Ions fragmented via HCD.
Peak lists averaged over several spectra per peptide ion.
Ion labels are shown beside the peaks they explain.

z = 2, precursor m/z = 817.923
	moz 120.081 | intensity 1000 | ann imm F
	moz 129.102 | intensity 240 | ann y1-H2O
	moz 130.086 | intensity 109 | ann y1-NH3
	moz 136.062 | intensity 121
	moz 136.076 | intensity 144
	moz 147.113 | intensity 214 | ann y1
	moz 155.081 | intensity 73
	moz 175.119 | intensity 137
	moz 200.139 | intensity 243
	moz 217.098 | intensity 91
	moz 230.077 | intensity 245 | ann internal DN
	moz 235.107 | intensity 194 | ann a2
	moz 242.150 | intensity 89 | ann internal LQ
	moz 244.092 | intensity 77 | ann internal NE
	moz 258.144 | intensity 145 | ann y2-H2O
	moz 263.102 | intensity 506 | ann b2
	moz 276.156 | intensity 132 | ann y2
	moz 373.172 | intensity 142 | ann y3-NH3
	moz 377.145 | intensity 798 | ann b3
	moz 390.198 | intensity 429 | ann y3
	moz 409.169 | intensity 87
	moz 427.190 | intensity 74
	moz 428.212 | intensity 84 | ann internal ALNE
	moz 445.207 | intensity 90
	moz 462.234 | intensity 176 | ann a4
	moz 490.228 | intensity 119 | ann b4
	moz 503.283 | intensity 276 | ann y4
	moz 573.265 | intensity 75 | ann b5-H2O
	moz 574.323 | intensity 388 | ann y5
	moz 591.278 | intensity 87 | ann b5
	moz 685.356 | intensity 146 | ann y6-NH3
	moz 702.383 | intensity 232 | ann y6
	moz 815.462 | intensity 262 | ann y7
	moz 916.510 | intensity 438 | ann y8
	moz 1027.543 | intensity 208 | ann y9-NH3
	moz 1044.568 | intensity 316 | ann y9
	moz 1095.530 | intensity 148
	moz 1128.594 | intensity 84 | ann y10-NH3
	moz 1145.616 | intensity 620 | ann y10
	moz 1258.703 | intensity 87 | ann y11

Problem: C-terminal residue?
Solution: K, lysine.

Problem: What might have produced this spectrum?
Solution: FDNLTQTLQALNEK
Match confidence: high

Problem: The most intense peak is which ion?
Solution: The peak at m/z 120.081 is imm F: the immonium ion of phenylalanine.

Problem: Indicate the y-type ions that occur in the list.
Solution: y1, y2, y3, y4, y5, y6, y7, y8, y9, y10 and y11.

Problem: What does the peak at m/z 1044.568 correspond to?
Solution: You are looking at y9 at m/z 1044.568, which corresponds to the last 9 residues (QTLQALNEK), charge 1+.

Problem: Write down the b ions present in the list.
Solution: b2, b3, b4 and b5.